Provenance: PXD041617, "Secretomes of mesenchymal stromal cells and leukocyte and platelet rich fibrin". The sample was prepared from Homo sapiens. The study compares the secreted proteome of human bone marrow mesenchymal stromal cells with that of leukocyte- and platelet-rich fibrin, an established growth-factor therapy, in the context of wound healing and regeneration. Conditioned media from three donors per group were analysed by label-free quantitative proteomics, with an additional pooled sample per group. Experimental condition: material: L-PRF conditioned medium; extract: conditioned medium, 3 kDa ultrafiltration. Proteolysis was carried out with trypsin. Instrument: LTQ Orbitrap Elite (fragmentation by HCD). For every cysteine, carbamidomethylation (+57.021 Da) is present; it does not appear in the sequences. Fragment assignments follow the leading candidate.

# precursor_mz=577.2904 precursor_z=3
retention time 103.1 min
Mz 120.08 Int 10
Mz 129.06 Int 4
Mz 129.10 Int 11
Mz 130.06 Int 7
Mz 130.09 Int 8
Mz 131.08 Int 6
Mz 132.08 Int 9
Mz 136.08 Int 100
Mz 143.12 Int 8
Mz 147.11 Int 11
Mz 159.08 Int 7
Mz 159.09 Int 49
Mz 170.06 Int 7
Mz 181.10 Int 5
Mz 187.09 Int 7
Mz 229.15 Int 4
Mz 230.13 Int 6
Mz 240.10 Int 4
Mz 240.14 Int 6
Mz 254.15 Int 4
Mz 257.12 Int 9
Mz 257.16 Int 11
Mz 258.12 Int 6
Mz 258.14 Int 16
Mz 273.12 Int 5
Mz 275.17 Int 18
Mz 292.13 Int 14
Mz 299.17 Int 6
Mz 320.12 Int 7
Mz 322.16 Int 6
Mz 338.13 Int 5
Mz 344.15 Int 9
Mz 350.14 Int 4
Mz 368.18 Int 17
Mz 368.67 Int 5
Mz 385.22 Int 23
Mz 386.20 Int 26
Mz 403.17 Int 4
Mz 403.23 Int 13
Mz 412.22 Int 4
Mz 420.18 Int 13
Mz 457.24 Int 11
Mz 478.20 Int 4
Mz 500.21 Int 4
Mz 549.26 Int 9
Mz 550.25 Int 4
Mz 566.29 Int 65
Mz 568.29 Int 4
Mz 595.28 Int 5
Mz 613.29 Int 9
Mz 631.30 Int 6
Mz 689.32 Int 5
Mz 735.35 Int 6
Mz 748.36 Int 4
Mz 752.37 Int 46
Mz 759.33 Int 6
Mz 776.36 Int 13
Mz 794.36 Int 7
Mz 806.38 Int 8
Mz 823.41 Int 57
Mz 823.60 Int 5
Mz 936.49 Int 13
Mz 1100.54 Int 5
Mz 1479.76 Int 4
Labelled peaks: 147.11 is y1 +K, 275.17 is y2 +Q, 403.23 is y3 +Q, 566.29 is y4 +Y, 752.37 is y5 +W, 823.41 is y6 +A, 936.49 is y7 +L, 159.08 is b2 +AS, 344.15 is b4 +QG, 457.24 is b5 +I, 631.30 is b7 +SS, 794.36 is b8 +Y, 129.10 is y1-18, 130.09 is y1-17, 257.16 is y2-18, 258.14 is y2-17, 385.22 is y3-18, 386.20 is y3-17, 735.35 is y5-17, 368.18 is y5-17^2, 806.38 is y6-17, 613.29 is b7-18, 776.36 is b8-18, 131.08 is a2, 257.12 is internal QQ, 273.12 is internal SQG, 292.13 is internal YQ, 299.17 is internal QGI, 320.12 is internal SSY-18, 338.13 is internal SSY, 420.18 is internal YQQ, 136.08 is Imm-Y, 159.09 is Imm-W
Plausible peptides:
#1 ASQGISSYLAWYQQK | high
PTMs: none; Formula: C79H116N20O24; Precursor error: +1.3 ppm; Share of listed intensity explained: 79%; Order not fixed by the main ion series: A1-S2, Q3-G4